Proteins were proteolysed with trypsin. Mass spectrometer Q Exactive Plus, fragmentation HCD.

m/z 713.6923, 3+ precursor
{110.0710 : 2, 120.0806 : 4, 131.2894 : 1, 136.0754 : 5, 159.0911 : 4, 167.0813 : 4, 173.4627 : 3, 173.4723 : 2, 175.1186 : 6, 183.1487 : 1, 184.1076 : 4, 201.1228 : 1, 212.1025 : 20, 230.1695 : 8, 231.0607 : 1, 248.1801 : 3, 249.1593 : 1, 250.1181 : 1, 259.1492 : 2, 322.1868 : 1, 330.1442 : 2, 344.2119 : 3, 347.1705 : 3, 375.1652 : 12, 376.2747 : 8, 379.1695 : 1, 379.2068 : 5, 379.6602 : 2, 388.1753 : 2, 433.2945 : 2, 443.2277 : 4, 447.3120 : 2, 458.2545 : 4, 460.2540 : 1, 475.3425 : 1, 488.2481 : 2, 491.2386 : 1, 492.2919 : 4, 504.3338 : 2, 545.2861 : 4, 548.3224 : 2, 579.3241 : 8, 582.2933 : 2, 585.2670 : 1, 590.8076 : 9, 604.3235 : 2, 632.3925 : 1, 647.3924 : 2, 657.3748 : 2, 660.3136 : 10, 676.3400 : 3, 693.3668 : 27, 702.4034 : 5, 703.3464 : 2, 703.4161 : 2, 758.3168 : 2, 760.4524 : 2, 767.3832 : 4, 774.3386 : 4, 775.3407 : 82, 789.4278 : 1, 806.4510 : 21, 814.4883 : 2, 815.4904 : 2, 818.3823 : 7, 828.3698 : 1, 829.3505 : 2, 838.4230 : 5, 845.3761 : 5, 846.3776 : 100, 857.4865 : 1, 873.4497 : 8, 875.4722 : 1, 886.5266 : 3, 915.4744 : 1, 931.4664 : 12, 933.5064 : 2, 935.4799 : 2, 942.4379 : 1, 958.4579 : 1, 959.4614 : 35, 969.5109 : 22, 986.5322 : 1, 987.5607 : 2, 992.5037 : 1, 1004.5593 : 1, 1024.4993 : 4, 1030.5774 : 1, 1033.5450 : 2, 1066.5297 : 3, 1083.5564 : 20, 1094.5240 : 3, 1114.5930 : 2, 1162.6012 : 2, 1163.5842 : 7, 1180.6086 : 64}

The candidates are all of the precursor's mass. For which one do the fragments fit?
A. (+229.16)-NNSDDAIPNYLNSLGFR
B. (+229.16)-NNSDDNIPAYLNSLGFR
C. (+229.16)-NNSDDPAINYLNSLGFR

Answer: A
Matching the b and y ions to the spectrum gives 18 for A, 13 for B and 14 for C.

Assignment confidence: secure
Peak identities: 175.1186 -> y1, 322.1868 -> y2, 379.2068 -> y3, 492.2919 -> y4, 579.3241 -> y5, 693.3668 -> y6, 806.4510 -> y7, 969.5109 -> y8, 1083.5564 -> y9, 1180.6086 -> y10, 590.8076 -> y10(2+), 344.2119 -> b1, 458.2545 -> b2, 545.2861 -> b3, 660.3136 -> b4, 775.3407 -> b5, 846.3776 -> b6, 959.4614 -> b7, 676.3400 -> y6-NH3, 789.4278 -> y7-NH3, 1066.5297 -> y9-NH3, 1162.6012 -> y10-H2O, 1163.5842 -> y10-NH3, 582.2933 -> y10-NH3(2+), 758.3168 -> b5-NH3, 828.3698 -> b6-H2O, 829.3505 -> b6-NH3, 942.4379 -> b7-NH3, 818.3823 -> a6, 931.4664 -> a7, 184.1076 -> internal PN-CO, 201.1228 -> internal SL, 212.1025 -> internal PN, 231.0607 -> internal DD, 375.1652 -> internal PNY, 488.2481 -> internal IPNY, 120.0806 -> immonium F, 136.0754 -> immonium Y, 230.1695 -> whole tag